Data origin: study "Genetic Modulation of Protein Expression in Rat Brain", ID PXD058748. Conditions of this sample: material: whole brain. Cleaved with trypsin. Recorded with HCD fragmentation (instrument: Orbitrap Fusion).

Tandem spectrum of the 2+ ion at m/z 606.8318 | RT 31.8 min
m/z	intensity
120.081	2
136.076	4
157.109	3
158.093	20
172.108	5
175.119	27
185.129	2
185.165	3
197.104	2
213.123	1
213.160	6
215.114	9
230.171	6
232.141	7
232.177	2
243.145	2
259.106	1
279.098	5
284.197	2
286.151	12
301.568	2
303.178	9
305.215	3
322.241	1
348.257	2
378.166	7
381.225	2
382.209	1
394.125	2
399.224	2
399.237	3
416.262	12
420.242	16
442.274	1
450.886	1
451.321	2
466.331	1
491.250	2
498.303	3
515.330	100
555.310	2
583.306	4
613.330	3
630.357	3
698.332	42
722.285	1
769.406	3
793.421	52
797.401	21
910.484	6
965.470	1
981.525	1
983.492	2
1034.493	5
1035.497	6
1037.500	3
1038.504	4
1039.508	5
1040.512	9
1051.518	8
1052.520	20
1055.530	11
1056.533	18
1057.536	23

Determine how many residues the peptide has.
Peptide length = 8 residues.

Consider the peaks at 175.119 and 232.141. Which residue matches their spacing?
The observed gap, 57.022, agrees with the residue mass of glycine (G), 57.021.

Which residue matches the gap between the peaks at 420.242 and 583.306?
The spacing of 163.064 matches tyrosine (Y), whose residue mass is 163.063.

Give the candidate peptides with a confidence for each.
[TMTpro]-DYDVLAGR
Assignment confidence: 99%

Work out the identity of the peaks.
  175.119 y1
  232.141 y2
  303.178 y3
  416.262 y4
  515.330 y5
  630.357 y6
  793.421 y7
  420.242 b1
  583.306 b2
  698.332 b3
  797.401 b4
  910.484 b5
  981.525 b6
  157.109 y1-H2O
  158.093 y1-NH3
  215.114 y2-NH3
  286.151 y3-NH3
  399.237 y4-NH3
  498.303 y5-NH3
  613.330 y6-NH3
  555.310 a2
  769.406 a4
  185.129 internal LA
  185.165 internal VL-CO
  213.160 internal VL
  279.098 internal YD
  284.197 internal VLA
  378.166 internal YDV
  399.224 internal DVLA
  491.250 internal YDVL
  136.076 imm. Y
  305.215 tag ion